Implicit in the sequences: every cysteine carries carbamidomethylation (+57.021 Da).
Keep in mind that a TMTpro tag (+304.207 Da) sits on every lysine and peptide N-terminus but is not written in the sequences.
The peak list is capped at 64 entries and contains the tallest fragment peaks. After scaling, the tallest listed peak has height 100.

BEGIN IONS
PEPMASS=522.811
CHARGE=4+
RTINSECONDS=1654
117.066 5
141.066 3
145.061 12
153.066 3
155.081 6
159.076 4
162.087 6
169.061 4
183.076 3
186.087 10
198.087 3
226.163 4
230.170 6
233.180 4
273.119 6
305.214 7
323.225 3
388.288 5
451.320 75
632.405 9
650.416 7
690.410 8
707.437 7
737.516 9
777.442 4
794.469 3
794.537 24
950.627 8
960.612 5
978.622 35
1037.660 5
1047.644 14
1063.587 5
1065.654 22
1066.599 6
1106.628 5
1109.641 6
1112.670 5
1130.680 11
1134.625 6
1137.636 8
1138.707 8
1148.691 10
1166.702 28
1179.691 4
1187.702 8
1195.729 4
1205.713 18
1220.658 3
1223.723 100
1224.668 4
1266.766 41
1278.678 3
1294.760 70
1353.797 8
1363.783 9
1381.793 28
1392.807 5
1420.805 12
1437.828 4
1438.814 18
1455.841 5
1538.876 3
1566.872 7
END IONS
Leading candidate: KGPSSTGASGQAK, 99%
PTMs: only the fixed ones | Elemental formula: C71[13C]21H157N19[15N]6O28 | Calculated monoisotopic mass: 2087.2157 Da | Bonds covered: 11 of 12 | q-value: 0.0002 | Order not shown by the fragments: P3-S4
Explained peaks:
mz,ion
451.320,y1+
226.163,y1++
650.416,y3+
707.437,y4+
794.469,y5+
737.516,b1+
794.537,b2+
978.622,b4+
1065.654,b5+
1166.702,b6+
1223.723,b7+
1294.760,b8+
1381.793,b9+
1438.814,b10+
1566.872,b11+
632.405,y3-H2O+
690.410,y4-NH3+
777.442,y5-NH3+
960.612,b4-H2O+
1047.644,b5-H2O+
1148.691,b6-H2O+
1205.713,b7-H2O+
1363.783,b9-H2O+
1420.805,b10-H2O+
950.627,a4+
1037.660,a5+
1138.707,a6+
1195.729,a7+
1266.766,a8+
1353.797,a9+
1538.876,a11+
117.066,int. SG-CO
141.066,int. TG-H2O
145.061,int. SG
155.081,int. GP
159.076,int. TG
186.087,int. GQ
273.119,int. SGQ
305.214,cleaved tag

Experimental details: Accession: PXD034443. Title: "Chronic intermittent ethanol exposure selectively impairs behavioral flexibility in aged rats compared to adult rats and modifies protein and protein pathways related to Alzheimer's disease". This sample is of Rattus norvegicus origin. Protease: trypsin. The instrument was Q Exactive HF.